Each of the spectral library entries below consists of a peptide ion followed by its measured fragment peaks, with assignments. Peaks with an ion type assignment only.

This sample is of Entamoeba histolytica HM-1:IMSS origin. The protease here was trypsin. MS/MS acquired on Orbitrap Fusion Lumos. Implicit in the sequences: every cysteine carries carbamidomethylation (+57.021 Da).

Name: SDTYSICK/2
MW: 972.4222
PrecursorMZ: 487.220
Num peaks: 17
129.102 90 y1-H2O
130.086 51 y1-NH3
133.043 13 Imm-C(cam)
136.076 29 Imm-Y
147.113 84 y1
175.071 43 a2
203.066 71 b2
286.104 12 b3-H2O
289.133 17 y2-H2O
304.114 14 b3
307.143 100 y2
377.184 13 y6-H2O++
420.228 21 y3
434.698 18 y7-H2O++
507.259 80 y4
670.323 54 y5
771.369 44 y6
Confidence: 99%

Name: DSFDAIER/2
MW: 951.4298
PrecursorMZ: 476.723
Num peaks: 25
102.055 4 Imm-E
120.081 100 Imm-F
157.133 3 internal-AI-CO
158.092 2 y1-NH3
175.071 30 a2
175.119 19 y1
185.056 3 b2-H2O
185.128 2 internal-AI
203.066 14 b2
207.113 11 internal-SF-CO
217.098 3 internal-SF-H2O
235.108 10 internal-SF
263.103 7 internal-FD
287.135 3 y2-NH3
304.161 10 y2
332.124 5 b3-H2O
334.140 3 internal-FDA
350.135 3 b3
417.246 13 y3
488.283 42 y4
585.299 2 y5-H2O
586.288 2 y5-NH3
603.309 63 y5
750.377 27 y6
837.410 2 y7
Confidence: 99%

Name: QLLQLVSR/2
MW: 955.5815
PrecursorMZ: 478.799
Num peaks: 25
101.071 18 a1
158.092 3 y1-NH3
175.119 15 y1
214.155 42 a2
224.139 29 b2-H2O
225.124 6 b2-NH3
242.150 31 b2
245.125 8 y2-NH3
262.151 25 y2
292.678 6 y5-H2O++
337.223 6 b3-H2O
338.207 12 b3-NH3
341.218 4 internal-QLV
355.234 17 b3
361.219 31 y3
465.283 4 b4-H2O
466.264 5 b4-NH3
469.793 73 precursor-H2O++
474.303 63 y4
578.366 3 b5-H2O
585.334 25 y5-NH3
602.361 69 y5
698.425 3 y6-NH3
715.444 100 y6
828.528 11 y7
Confidence: 99%

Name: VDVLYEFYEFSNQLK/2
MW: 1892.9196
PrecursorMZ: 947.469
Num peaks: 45
185.165 10 internal-VL-CO
187.108 13 a2
213.160 13 internal-VL
215.103 56 b2
243.109 5 internal-NQ
249.160 13 internal-LY-CO
260.198 8 y2
265.119 5 internal-YE-CO
277.155 14 internal-LY
286.177 12 a3
293.113 20 internal-YE
311.140 3 internal-FY
314.171 100 b3
328.186 27 internal-DVL
330.141 4 internal-SNQ
370.246 5 y3-H2O
371.230 4 y3-NH3
376.224 3 internal-VLY
388.257 5 y3
399.262 9 a4
406.198 11 internal-LYE
427.255 14 b4
440.181 15 internal-YEF
485.271 5 y4-NH3
491.251 10 internal-DVLY
502.300 18 y4
505.266 4 internal-VLYE
569.226 5 internal-EFYE
572.307 4 b5-H2O
589.330 32 y5
719.367 8 b6
736.398 34 y6
847.432 3 y7-H2O
848.422 4 b7-H2O
865.445 28 y7
1011.485 7 b8-H2O
1028.505 38 y8
1175.573 47 y9
1286.616 8 y10-H2O
1287.610 9 y10-H2O 13C
1304.614 46 y10
1450.663 7 y11-NH3
1467.678 42 y11
1580.760 13 y12
1581.768 14 y12 13C
Confidence: 99%